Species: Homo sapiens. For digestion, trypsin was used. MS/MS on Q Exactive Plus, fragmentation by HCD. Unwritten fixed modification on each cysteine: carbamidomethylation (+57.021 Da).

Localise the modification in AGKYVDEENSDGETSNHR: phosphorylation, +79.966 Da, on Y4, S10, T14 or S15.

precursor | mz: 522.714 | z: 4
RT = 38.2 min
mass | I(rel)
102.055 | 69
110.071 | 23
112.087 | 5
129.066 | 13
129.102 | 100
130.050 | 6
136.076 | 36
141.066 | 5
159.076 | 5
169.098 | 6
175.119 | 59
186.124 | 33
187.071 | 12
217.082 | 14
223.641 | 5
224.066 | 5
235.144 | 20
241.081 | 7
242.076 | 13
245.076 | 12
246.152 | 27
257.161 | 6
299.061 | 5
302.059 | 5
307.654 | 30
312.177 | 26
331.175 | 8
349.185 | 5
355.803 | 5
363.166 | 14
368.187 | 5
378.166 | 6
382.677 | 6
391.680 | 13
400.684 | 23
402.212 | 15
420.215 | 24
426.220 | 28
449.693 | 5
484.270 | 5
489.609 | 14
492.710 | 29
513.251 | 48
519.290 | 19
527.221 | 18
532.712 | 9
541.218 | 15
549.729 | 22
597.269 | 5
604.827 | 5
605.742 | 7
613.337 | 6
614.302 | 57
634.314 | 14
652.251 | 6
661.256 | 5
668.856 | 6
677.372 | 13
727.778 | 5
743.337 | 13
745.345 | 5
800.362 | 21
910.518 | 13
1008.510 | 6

AGKYVDEENS[Phospho]DGETSNHR, modified at S10. Compatible with y5(2+) at 307.654, y7(2+) at 400.684 and y5 at 614.302: S10. Not compatible: T14. Ion(s) y5(2+) at 307.654, y4 at 513.251 and y5 at 614.302: match for S10, no match for S15. Supporting ion data: b5 at 519.290 and b6 at 634.314. Fit: S10, not Y4.

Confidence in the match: 99%
Fragment matches: {"102.055": "immonium E", "110.071": "immonium H", "112.087": "immonium R-NH3", "129.066": "b2", "136.076": "immonium Y", "159.076": "int. GE-CO", "175.119": "y1", "186.124": "int. GK", "187.071": "int. GE", "217.082": "int. DE-CO", "245.076": "int. DE", "257.161": "b3", "307.654": "y5(2+)", "312.177": "y2", "349.185": "int. GKY", "363.166": "y6-H2O(2+)", "378.166": "int. YVD", "391.680": "y7-H2O(2+)", "400.684": "y7(2+)", "402.212": "b4-H2O", "426.220": "y3", "492.710": "y9-H3PO4(2+)", "513.251": "y4", "519.290": "b5", "549.729": "y10-H3PO4(2+)", "597.269": "y5-NH3", "614.302": "y5", "634.314": "b6", "743.337": "y6", "745.345": "b7-H2O", "800.362": "y7"}